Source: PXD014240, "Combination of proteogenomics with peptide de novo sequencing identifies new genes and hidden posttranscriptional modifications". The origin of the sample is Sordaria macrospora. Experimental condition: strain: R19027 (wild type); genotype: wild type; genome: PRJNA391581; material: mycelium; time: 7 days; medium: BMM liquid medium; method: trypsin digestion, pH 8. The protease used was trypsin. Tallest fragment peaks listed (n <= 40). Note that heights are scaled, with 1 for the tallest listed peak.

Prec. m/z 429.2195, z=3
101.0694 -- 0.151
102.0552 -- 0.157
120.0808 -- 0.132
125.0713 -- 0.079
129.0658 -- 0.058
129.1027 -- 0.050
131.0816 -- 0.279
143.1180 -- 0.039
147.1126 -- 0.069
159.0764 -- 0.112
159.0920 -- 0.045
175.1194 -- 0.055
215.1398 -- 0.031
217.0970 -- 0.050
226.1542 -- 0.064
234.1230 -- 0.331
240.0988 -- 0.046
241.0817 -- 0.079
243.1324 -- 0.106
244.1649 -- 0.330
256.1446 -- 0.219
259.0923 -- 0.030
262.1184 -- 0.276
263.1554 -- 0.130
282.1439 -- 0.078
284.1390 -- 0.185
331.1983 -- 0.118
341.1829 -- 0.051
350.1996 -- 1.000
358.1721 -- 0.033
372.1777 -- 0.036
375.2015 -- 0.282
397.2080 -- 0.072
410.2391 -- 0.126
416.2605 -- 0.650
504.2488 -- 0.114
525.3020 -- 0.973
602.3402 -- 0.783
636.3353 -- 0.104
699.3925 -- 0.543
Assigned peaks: y5 525.3020; a2 234.1230; y2 244.1649; b3 375.2015; b2 262.1184; Imm-E 102.0552; Imm-Q 101.0694; Imm-F 120.0808; y5^2 263.1554; y4-H2O 410.2391; y3 331.1983; b4 504.2488; y6-NH3 636.3353; internal PPS 282.1439; y1 147.1126; y2-H2O 226.1542; y1-H2O 129.1027; internal IEE 372.1777; b3-NH3 358.1721
Putative IDs:
  NFIEEQPPSPK (99%)
Formula: C58H88N14O19; Monoisotopic mass: 1284.6350 Da; Cleavages seen: 7 of 10; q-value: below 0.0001; Protein match: Dipeptidyl-peptidase V (SMACR_04565, A0A8S9A5Q7); Residues: 288-298; Species: Sordaria macrospora; Observed mass: 1284.637 Da; Order taken from the database: N1-F2, E5-Q6